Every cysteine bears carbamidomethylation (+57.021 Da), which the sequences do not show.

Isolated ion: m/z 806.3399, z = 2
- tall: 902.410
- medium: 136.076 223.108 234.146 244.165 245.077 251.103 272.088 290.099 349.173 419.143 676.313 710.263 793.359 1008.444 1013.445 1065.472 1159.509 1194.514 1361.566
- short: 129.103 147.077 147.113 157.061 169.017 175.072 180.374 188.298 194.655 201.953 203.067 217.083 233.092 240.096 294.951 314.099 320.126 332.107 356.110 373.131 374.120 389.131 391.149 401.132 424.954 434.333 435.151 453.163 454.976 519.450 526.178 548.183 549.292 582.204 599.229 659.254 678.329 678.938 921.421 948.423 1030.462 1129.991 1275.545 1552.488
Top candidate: YSSDEQPESESEPK
P(correct): 99%
PTMs: none
Theoretical neutral mass: 1610.6584 Da
Precursor mass error: +4.3 ppm
Intensity explained: 65%
Taxon: Homo sapiens
Measured neutral mass: 1610.665 Da
Order not shown by the fragments: Y1-S2, S3-D4, P7-E8, S9-E12
Annotated peaks: 129.103 y1-H2O; 136.076 imm(Y); 147.077 int SS-CO; 147.113 y1; 157.061 int SS-H2O; 175.072 int SS; 203.067 int SD; 217.083 int ES; 223.108 a2; 233.092 b2-H2O; 244.165 y2; 245.077 int DE; 251.103 b2; 272.088 int SSD-H2O; 290.099 int SSD; 314.099 int SDE-H2O; 320.126 b3-H2O; 332.107 int SDE; 419.143 int SSDE; 435.151 b4-H2O; 453.163 b4; 582.204 b5; 659.254 int PESESE; 676.313 y6; 710.263 b6; 902.410 y8; 1013.445 y9-NH3; 1030.462 y9; 1159.509 y10; 1361.566 y12

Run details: organism=Homo sapiens. Frag. method: HCD.